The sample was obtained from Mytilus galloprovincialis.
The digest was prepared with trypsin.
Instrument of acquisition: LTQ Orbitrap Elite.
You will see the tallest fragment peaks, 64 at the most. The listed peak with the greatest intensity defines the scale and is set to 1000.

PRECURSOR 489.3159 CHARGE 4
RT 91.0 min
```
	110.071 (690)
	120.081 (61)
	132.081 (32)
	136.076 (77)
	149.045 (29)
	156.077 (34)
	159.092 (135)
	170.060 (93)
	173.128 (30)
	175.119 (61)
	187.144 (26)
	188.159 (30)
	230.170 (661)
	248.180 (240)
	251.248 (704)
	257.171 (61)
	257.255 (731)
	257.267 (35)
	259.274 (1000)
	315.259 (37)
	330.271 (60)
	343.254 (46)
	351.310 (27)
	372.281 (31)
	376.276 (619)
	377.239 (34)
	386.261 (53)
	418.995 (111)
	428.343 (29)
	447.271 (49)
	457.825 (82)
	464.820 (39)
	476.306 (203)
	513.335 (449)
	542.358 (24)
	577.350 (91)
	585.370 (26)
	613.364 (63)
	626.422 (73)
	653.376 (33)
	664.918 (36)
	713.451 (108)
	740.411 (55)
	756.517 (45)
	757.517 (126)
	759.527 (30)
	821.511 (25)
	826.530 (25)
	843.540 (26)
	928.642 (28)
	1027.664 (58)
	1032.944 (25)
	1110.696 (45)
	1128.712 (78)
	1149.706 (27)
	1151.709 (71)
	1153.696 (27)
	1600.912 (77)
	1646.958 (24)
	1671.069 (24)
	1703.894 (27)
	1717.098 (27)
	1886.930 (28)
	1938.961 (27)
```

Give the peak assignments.
376.276 [y1] | 513.335 [y2] | 257.171 [y2²⁺] | 626.422 [y3] | 713.451 [y4] | 826.530 [y5] | 843.540 [b3] | 1027.664 [b5] | 1128.712 [b6] | 664.918 [b8²⁺] | 1110.696 [b6-H2O] | 110.071 [Imm-H] | 230.170 [tag ion]

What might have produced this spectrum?
  [TMT6plex]-K[TMT6plex]QQIATLSLHK[TMT6plex] (prob. 99%)

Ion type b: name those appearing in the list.
b3, b5, b6 and b8.

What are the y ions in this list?
y1, y2, y3, y4 and y5.

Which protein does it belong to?
Cilia- and flagella-associated protein 52 (MGAL_10B001366, A0A8B6F1U6), residues 99 to 109; the same sequence is also encoded elsewhere (other genes: 1).

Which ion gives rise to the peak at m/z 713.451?
The ion at m/z 713.451 is y4, corresponding to the last 4 residues (SLHK), charge 1+.